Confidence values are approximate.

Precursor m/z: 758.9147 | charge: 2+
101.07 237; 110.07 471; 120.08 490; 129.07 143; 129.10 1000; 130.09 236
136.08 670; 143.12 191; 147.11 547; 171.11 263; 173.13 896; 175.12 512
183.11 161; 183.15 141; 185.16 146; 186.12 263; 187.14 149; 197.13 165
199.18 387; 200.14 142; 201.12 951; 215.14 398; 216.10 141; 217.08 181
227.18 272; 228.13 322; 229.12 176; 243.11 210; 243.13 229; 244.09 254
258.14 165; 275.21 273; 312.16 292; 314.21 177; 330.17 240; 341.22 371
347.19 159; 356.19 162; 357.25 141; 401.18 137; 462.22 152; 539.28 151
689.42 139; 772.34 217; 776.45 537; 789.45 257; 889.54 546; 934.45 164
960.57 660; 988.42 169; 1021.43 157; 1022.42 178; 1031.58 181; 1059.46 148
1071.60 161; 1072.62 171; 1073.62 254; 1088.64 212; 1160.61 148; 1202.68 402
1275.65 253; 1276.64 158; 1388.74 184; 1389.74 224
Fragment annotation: 175.12 -> y1, 789.45 -> y7, 1031.58 -> y9, 1275.65 -> y11, 1388.74 -> y12, 1389.74 -> y12 isotope
Leading candidate: KLEDEIGTTLLER
Match confidence: probable, 90%
Formula: C65H113N17O24 | Mass error: +0.3 ppm | Share of listed intensity explained: 9% | Bonds covered: 5 of 12 | Species: Vibrio cholerae | Residues the ladder does not order: E3-D4, E5-I6, G7-E12

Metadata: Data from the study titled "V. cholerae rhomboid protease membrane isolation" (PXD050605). Source species: Vibrio cholerae O1 biovar El Tor str. N16961. Sample details: strain: N16961; material: membrane fraction; fraction: gel band 10. Proteolytic enzyme: trypsin. MS/MS acquired on Orbitrap Fusion Lumos.